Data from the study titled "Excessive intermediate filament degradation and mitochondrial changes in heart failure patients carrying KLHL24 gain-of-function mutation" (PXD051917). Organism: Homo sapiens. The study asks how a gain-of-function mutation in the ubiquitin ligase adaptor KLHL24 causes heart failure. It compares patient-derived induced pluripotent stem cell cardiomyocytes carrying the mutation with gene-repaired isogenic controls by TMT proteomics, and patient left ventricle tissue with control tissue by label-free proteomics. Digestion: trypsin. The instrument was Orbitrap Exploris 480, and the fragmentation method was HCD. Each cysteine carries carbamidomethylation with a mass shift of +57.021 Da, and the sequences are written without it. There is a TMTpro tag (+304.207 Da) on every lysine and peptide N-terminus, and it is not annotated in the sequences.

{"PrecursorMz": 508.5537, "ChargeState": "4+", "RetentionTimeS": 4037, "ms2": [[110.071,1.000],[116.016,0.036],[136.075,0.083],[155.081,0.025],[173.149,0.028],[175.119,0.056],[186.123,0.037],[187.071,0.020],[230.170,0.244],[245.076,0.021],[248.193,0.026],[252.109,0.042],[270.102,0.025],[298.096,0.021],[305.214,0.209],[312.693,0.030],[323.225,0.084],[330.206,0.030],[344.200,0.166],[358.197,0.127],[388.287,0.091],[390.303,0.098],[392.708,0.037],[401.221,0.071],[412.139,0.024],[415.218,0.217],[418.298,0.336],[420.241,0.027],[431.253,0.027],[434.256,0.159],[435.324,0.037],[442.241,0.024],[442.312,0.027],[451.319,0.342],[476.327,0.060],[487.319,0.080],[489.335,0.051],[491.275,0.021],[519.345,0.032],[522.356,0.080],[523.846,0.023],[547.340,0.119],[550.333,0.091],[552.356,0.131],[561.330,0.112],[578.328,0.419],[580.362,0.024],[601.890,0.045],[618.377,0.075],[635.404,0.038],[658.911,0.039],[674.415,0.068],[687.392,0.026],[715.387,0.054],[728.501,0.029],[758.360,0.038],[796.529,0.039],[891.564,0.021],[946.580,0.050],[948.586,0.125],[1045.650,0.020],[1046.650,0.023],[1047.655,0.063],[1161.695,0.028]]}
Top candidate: LCHNVGYKK
Chance of being right: 99%
Modified residues: only the fixed ones | Precursor mass error: -2.9 ppm | Matched intensity: 58% | Bond coverage: 8 of 8 | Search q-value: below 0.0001 | Source protein: Secreted frizzled-related protein 1 (SFRP1, Q8N474) | Stretches of unproven order: none
Peak labels:
- imm. H, 110.071
- imm. Y, 136.075
- internal-HN, 252.109
- internal-CH-CO, 270.102
- internal-CH, 298.096
- whole tag, 305.214
- b3++, 358.197
- a1+, 390.303
- internal-CHN, 412.139
- b4++, 415.218
- b1+, 418.298
- y2++, 442.312
- y1+, 451.319
- y3++, 523.846
- a2+, 550.333
- y4++, 552.356
- b2+, 578.328
- y5++, 601.890
- y6++, 658.911
- a3+, 687.392
- b3+, 715.387